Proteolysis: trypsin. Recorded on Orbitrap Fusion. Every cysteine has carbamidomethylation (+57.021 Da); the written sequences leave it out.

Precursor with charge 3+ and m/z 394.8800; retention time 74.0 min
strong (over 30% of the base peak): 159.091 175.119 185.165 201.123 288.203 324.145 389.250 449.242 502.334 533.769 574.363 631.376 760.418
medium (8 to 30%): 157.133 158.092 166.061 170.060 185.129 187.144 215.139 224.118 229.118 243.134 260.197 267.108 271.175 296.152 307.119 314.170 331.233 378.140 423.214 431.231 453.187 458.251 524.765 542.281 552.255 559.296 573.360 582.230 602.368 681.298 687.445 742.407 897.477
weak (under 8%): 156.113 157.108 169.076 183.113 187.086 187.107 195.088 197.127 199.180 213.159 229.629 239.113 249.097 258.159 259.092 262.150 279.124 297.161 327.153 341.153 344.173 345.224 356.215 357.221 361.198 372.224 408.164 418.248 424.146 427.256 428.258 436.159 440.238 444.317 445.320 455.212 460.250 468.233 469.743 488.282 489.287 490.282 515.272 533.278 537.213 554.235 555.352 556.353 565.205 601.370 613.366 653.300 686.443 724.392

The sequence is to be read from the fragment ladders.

Given a precursor m/z of 394.8800 and a charge of 3+, the neutral mass equals 1181.618 Da.

The y series goes from the C-terminus, and its starting value is water plus a proton (19.018):
y1 175.119: +156.101 = R
y2 288.203: +113.084 = L/I
y3 389.250: +101.047 = T
y4 502.334: +113.084 = L/I
y5 631.376: +129.042 = E
y6 760.418: +129.042 = E
y7 897.477: +137.059 = H
Gap from the last y ion to MH+: 285.15 = a gap, perhaps E + R, or V + W

We read the b series from the N-terminus, starting from a proton (1.007):
b 423.214: +422.207 = a gap (residues unknown)
b 552.255: +129.041 = E
b 681.298: +129.043 = E

That gives [285.15 Da]HEELTLR; these steps do not settle the rest. Leu and Ile weigh the same, so both are written L.

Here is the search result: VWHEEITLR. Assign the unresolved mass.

- VW: calculated 285.148, observed 285.15
The whole peptide comes to 1181.619 Da, against 1181.618 measured.

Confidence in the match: 0.99
Fragment assignments: 157.108 (y1-H2O), 158.092 (y1-NH3), 159.091 (imm W), 175.119 (y1), 187.144 (internal-IT-CO), 197.127 (internal-IT-H2O), 215.139 (internal-IT), 239.113 (internal-HE-CO), 243.134 (internal-EI), 249.097 (internal-HE-H2O), 258.159 (a2), 259.092 (internal-EE), 267.108 (internal-HE), 271.175 (y2-NH3), 288.203 (y2), 296.152 (internal-WH-CO), 324.145 (internal-WH), 341.153 (b5^2+), 372.224 (y3-NH3), 389.250 (y3), 423.214 (b3), 440.238 (y7-H2O^2+), 449.242 (y7^2+), 453.187 (internal-WHE), 502.334 (y4), 533.278 (y8-H2O^2+), 533.769 (y8-NH3^2+), 542.281 (y8^2+), 552.255 (b4), 582.230 (internal-WHEE), 613.366 (y5-H2O), 631.376 (y5), 653.300 (a5), 681.298 (b5), 742.407 (y6-H2O), 760.418 (y6), 897.477 (y7)